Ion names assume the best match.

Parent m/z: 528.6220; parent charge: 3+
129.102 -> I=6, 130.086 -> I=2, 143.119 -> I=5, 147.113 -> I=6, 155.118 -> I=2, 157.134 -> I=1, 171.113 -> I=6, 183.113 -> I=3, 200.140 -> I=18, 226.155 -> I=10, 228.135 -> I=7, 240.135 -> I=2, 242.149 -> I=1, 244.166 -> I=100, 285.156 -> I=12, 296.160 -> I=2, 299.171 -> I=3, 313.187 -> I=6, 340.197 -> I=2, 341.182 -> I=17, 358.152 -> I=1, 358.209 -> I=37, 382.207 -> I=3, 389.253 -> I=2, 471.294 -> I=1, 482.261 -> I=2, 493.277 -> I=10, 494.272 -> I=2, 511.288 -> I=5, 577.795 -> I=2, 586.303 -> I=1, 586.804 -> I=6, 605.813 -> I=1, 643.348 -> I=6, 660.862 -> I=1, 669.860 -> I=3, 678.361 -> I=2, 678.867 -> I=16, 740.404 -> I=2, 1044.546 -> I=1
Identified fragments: 147.113 y1 +K, 389.253 y3 +NK, 1044.546 y9, 586.804 y11^2 +GA, 643.348 y12^2 +L, 678.867 y13^2 +A, 228.135 b2 +NI, 299.171 b3 +A, 129.102 y1-H2O, 130.086 y1-NH3, 577.795 y11-H2O^2, 669.860 y13-H2O^2, 200.140 a2, 242.149 int(ALG), 313.187 int(ALGA)
Putative peptide: NIALGASESAH[+15.9949]KNKK - long shot
Measured neutral mass: 1582.844 Da

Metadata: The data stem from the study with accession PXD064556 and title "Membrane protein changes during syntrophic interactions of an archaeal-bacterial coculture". Organisms in this study: Nitratidesulfovibrio vulgaris str. Hildenborough and Methanococcus maripaludis S2. Experimental condition: treatment: monoculture; material: whole cells; medium: CCMA medium, anaerobic, 37 °C; time: stationary phase. The protease used was trypsin. Spectra were recorded on Orbitrap Exploris 480 using HCD fragmentation.